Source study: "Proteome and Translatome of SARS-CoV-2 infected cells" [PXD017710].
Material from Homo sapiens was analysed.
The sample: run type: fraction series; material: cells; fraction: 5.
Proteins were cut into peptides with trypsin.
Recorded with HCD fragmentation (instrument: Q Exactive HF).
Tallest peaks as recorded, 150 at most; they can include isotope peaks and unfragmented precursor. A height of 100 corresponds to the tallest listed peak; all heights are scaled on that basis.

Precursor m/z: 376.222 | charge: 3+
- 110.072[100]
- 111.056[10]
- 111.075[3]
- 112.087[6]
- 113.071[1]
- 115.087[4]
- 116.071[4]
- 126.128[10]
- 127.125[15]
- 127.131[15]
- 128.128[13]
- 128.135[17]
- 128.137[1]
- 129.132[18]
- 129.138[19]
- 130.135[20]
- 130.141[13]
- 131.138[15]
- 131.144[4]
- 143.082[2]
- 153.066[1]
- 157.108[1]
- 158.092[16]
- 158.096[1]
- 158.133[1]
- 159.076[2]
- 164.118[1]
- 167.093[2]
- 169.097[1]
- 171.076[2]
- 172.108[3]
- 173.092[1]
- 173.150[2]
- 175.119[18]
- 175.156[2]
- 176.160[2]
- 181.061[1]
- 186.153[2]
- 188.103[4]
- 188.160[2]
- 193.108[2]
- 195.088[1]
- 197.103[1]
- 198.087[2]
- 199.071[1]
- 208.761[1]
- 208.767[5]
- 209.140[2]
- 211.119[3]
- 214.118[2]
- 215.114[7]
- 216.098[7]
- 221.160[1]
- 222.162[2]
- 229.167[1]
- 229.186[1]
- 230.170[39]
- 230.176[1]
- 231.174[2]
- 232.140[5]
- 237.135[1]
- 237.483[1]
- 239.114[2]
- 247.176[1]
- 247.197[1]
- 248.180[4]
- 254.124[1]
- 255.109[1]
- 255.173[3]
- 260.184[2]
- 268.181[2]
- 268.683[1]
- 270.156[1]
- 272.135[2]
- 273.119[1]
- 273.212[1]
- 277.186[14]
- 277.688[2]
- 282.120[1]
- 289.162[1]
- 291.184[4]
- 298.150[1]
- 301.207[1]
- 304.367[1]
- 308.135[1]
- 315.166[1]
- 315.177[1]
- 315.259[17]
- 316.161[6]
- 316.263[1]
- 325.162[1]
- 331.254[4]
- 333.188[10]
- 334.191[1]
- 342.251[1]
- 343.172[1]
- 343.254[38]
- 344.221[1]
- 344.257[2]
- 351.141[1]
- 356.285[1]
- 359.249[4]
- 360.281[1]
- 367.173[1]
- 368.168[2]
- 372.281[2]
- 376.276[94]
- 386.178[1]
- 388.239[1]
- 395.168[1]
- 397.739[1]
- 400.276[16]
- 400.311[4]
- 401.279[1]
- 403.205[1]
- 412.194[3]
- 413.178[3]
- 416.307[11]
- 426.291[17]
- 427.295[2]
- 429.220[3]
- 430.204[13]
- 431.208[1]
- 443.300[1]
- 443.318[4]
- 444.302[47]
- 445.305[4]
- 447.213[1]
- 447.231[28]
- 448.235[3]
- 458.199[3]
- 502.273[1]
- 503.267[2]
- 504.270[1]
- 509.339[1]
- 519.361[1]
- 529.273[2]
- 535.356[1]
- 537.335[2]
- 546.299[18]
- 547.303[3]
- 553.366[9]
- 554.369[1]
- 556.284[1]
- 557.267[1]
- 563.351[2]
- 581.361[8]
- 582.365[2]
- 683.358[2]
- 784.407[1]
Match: (+229.16)-LTHVNTGR
Confidence: 99%
Mods: a TMT 6/10/11-plex tag on the N-terminus
Elemental formula: C45[13C]4H84N15[15N]O14
Share of listed intensity explained: 71%
Bonds covered: 7 of 7
Protein: Stromal cell-derived factor 2 (SDF2, Q99470)
Assignments: y1+ = 175.119, y2+ = 232.140, y3+ = 333.188, y4+ = 447.231, y5+ = 546.299, y6+ = 683.358, y7+ = 784.407, b1+ = 343.254, b2+ = 444.302, b3+ = 581.361, b3++ = 291.184, b5++ = 397.739, y1-H2O+ = 157.108, y1-NH3+ = 158.092, y2-NH3+ = 215.114, y3-H2O+ = 315.177, y3-NH3+ = 316.161, y4-H2O+ = 429.220, y4-NH3+ = 430.204, y5-NH3+ = 529.273, b2-H2O+ = 426.291, b3-H2O+ = 563.351, a1+ = 315.259, a2+ = 416.307, a3+ = 553.366, internal TG = 159.076, internal NT-CO = 188.103, internal NT-H2O = 198.087, internal HV-CO = 209.140, internal TH-CO = 211.119, internal VN = 214.118, internal NT = 216.098, internal HV = 237.135, internal TH = 239.114, internal NTG-H2O = 255.109, internal NTG = 273.119, internal VNT = 315.166, immonium H = 110.072, immonium R-NH3 = 112.087, whole tag = 230.170, reporter = 126.128, reporter = 127.125, reporter = 127.131, reporter = 128.128, reporter = 128.135, reporter = 128.137, reporter = 129.132, reporter = 129.138, reporter = 130.135, reporter = 130.141, reporter = 131.138, reporter = 131.144, immonium H isotope = 111.075, whole tag isotope = 231.174, a1+ isotope = 316.263, y3+ isotope = 334.191, b1+ isotope = 344.257, b2-H2O+ isotope = 427.295, y4-NH3+ isotope = 431.208, b2+ isotope = 445.305, y4+ isotope = 448.235, y5+ isotope = 547.303, a3+ isotope = 554.369, b3+ isotope = 582.365